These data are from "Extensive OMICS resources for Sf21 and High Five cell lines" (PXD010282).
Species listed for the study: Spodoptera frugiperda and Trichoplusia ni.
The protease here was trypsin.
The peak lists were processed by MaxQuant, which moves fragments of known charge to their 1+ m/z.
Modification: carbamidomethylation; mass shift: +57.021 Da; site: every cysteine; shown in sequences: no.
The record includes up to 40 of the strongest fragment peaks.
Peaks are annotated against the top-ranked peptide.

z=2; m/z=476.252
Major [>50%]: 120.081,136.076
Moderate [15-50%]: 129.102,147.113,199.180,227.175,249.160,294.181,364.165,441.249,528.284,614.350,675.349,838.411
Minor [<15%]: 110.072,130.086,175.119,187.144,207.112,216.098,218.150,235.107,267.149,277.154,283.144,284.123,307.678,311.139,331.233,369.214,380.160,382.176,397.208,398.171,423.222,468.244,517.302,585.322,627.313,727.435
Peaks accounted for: F immonium = 120.081, y1-H2O = 129.102, y1-NH3 = 130.086, Y immonium = 136.076, y1 = 147.113, int(FS-CO) = 207.112, int(FS) = 235.107, a2 = 249.160, b2 = 277.154, int(YF-CO) = 283.144, y2 = 294.181, int(YF) = 311.139, int(FSF-H2O) = 364.165, int(YFS-H2O) = 380.160, int(FSF) = 382.176, int(YFS) = 398.171, y3 = 441.249, y4 = 528.284, y5 = 675.349, y6 = 838.411
Likeliest peptide: IYFSFFK
Reliability: secure
Close rivals: none close
Modified residues: none
Calculated mass: 950.4902 Da
Matched intensity: 68%
Order not fixed by the main ion series: none